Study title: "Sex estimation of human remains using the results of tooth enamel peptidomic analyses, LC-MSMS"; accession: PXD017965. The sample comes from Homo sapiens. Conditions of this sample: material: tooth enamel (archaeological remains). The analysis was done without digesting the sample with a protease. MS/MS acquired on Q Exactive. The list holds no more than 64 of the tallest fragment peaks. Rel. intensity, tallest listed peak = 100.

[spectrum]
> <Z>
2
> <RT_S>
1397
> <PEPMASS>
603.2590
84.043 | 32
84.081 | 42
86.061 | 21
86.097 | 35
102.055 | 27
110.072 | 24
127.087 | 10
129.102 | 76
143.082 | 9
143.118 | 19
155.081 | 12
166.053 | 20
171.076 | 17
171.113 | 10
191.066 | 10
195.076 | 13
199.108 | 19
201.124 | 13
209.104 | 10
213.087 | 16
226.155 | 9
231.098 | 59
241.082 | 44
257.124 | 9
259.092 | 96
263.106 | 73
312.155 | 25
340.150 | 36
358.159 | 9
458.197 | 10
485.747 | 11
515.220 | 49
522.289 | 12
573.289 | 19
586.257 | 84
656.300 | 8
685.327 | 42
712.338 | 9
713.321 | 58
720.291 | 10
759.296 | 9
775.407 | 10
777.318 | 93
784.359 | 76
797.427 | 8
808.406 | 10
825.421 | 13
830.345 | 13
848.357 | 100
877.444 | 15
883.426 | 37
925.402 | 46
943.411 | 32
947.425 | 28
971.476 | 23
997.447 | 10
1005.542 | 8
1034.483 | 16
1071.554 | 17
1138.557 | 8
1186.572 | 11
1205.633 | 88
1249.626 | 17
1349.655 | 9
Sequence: EEVAGGREDPM[+15.9949] (99%)
Bond coverage: 6 of 10 | Taxon: Homo sapiens | Observed mass: 1204.503 Da | Order not fixed by the main ion series: G6-D9
Identified fragments:
  848.357 y(8)
  259.092 b(2)
  777.318 y(7)
  784.359 y(8)-CH4SO
  263.106 y(2)
  231.098 a(2)
  713.321 y(7)-CH4SO
  925.402 b(9)-H2O
  241.082 b(2)-H2O
  883.426 y(9)-CH4SO
  340.150 b(3)-H2O
  84.043 immonium E-H2O
  943.411 b(9)
  947.425 y(9)
  102.055 a(1)
  166.053 y(1)
  199.108 y(2)-CH4SO
  830.345 y(8)-H2O
  720.291 y(6)
  458.197 int(GRED)
  358.159 b(3)
  656.300 y(6)-CH4SO